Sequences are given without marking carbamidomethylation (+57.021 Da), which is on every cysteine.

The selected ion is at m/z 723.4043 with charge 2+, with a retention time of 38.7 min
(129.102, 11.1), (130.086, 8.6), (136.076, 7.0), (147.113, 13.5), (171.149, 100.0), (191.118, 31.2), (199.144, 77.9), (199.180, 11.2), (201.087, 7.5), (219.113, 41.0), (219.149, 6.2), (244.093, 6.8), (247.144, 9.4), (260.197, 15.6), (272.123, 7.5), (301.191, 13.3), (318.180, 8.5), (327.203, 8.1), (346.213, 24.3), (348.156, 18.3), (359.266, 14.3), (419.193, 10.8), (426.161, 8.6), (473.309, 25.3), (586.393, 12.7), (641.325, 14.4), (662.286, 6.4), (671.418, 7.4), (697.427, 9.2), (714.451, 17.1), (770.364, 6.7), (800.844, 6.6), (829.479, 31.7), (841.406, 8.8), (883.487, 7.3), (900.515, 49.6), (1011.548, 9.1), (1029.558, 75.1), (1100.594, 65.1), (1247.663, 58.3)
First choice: VVFAEADQLNVLK (99%)
Mods: none
Calculated mass: 1444.7926 Da
Precursor error: +1.0 ppm
Explained intensity: 90%
Neutral mass: 1444.794 Da
Order taken from the database: none
Fragment ions:
129.102 → y1-H2O
130.086 → y1-NH3
147.113 → y1
171.149 → a2
191.118 → int. FA-CO
199.144 → b2
201.087 → int. AE
219.113 → int. FA
219.149 → int. VF-CO
244.093 → int. DQ
247.144 → int. VF
260.197 → y2
272.123 → int. AEA
318.180 → int. VFA
327.203 → int. LNV
346.213 → b3
348.156 → int. FAE
359.266 → y3
419.193 → int. FAEA
473.309 → y4
586.393 → y5
697.427 → y6-NH3
714.451 → y6
829.479 → y7
883.487 → y8-NH3
900.515 → y8
1011.548 → y9-H2O
1029.558 → y9
1100.594 → y10
1247.663 → y11

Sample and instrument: Derived from Flavobacterium johnsoniae UW101. Sample conditions: strain: UW101; extract: SDS-PAGE gel bands, trypsin digest. Digest: trypsin. Acquired on Orbitrap Fusion Lumos.